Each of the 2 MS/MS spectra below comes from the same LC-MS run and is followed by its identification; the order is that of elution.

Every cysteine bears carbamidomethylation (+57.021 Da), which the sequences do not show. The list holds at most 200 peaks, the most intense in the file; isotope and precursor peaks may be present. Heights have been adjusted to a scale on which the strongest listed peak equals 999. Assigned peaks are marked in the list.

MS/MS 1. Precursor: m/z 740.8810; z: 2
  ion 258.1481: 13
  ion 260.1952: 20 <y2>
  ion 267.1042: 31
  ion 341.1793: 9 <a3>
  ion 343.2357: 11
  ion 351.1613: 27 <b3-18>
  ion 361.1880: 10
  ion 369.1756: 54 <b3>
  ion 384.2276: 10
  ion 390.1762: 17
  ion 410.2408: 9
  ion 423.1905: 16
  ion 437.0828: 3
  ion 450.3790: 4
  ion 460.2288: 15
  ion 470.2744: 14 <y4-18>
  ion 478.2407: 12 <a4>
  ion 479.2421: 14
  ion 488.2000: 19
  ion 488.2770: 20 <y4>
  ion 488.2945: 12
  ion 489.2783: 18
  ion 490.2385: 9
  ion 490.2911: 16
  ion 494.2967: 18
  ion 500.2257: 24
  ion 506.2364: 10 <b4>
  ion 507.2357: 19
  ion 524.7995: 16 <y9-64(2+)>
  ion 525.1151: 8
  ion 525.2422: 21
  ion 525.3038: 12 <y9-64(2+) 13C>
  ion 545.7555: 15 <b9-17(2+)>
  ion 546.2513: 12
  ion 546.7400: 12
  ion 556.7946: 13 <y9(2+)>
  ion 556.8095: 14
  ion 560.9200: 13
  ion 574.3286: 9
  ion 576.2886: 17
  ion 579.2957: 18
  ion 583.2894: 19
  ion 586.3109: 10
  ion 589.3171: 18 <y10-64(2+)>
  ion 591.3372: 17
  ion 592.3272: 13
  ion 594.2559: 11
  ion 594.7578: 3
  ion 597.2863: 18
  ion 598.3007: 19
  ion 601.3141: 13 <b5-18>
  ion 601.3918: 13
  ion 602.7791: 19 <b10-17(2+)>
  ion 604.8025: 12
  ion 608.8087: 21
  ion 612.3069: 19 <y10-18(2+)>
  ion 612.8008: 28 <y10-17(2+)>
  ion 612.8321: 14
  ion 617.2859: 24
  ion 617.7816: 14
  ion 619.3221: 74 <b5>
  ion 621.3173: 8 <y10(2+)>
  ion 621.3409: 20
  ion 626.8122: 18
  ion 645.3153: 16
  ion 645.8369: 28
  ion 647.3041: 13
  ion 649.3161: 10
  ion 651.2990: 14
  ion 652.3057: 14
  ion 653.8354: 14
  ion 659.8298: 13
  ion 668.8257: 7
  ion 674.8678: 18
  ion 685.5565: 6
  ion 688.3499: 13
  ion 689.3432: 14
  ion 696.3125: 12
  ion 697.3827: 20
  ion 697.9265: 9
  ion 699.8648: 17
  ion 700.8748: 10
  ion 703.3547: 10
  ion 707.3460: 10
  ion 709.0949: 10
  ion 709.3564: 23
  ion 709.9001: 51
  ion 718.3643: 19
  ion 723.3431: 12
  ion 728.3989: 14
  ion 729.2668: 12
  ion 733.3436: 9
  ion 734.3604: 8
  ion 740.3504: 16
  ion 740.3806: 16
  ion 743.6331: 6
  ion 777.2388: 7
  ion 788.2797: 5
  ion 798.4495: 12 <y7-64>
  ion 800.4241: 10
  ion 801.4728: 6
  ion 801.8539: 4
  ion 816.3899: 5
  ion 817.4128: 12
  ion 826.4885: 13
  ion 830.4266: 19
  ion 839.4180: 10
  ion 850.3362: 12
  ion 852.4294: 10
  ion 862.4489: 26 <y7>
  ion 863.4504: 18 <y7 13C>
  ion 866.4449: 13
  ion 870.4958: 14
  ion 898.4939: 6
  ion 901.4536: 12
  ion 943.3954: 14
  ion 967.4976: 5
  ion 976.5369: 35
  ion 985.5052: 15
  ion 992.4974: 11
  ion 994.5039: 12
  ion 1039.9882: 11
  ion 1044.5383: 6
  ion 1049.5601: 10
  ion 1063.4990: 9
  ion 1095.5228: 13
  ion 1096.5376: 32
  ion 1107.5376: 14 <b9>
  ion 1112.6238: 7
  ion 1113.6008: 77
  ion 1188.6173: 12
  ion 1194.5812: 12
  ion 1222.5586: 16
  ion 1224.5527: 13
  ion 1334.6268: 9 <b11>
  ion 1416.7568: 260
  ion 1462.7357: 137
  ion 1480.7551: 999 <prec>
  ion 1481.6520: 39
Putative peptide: [-17.0265]-QKEHLNM[+15.9949]LNNLK (high)
Calculated monoisotopic mass: 1479.7504 Da; Bonds covered: 8 of 11; Order taken from the database: Q1-K2, N6-L8

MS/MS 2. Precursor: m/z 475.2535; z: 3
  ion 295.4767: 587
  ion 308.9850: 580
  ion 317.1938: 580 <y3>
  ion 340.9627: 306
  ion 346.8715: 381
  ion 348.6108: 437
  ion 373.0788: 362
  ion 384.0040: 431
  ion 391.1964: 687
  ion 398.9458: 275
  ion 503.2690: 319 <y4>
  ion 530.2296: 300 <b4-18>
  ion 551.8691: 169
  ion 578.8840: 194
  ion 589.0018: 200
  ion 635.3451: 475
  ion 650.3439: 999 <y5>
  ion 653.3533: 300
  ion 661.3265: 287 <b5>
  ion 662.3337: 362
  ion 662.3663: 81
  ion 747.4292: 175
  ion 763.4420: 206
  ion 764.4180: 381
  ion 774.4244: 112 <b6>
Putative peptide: ERDFLLFWAAR (high)
Calculated monoisotopic mass: 1422.7408 Da; Bonds covered: 4 of 10; Order taken from the database: E1-L5, A9-R11

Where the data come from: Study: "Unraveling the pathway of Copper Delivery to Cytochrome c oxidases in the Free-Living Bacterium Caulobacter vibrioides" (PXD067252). Sample: Caulobacter vibrioides NA1000. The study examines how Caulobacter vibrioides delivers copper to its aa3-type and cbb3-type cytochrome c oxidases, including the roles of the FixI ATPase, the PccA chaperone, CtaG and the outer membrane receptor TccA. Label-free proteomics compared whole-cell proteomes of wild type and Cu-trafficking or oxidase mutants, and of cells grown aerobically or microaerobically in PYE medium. Sample conditions: strain: NA1000; material: whole cells. Protease: trypsin. Instrument: timsTOF Pro.